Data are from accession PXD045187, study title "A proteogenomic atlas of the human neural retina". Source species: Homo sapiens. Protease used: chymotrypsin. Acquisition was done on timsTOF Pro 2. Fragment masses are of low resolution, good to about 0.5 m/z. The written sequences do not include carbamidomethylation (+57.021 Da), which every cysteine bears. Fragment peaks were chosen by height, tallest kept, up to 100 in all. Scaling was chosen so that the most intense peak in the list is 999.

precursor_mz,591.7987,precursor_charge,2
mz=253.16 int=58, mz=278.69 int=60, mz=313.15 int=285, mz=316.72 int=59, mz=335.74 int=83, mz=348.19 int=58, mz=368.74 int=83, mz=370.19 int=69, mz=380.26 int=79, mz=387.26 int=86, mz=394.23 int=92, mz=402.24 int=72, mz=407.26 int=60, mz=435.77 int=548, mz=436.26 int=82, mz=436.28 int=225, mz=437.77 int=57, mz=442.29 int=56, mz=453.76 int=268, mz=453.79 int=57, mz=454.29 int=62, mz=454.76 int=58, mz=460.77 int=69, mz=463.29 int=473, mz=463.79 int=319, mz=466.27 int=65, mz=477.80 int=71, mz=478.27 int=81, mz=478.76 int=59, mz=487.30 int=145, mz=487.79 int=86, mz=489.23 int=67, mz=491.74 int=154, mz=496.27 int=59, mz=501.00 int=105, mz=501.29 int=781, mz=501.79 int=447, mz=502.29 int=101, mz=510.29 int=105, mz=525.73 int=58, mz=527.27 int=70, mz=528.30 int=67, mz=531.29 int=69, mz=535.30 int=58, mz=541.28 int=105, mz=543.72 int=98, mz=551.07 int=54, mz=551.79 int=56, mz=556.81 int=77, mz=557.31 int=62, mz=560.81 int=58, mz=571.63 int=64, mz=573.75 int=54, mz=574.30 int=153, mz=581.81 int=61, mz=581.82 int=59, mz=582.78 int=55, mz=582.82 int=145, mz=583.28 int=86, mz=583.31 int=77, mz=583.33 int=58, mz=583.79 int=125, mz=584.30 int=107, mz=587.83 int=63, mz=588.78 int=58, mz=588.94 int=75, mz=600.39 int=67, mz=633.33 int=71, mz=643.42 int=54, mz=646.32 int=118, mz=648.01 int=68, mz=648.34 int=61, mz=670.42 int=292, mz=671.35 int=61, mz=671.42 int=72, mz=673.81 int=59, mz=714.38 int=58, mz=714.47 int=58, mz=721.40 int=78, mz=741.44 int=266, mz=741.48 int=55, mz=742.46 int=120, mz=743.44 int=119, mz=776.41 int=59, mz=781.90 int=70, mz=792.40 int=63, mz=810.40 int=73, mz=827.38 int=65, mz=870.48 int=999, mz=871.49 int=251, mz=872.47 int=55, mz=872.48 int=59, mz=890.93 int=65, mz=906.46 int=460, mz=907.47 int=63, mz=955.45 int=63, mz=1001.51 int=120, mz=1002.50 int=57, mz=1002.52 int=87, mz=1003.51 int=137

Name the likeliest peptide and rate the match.
AGVKRSAAEMY, 99%

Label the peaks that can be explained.
m/z 313.15: y2
m/z 442.29: y3
m/z 584.30: y5
m/z 827.38: y7
m/z 955.45: y8
m/z 478.27: y8²⁺
m/z 670.42: b7
m/z 335.74: b7²⁺
m/z 741.44: b8
m/z 870.48: b9
m/z 435.77: b9²⁺
m/z 1001.51: b10
m/z 501.29: b10²⁺
m/z 810.40: y7-NH3
m/z 582.82: parent-H2O²⁺
m/z 871.49: b9 M+1
m/z 1002.50: b10 M+1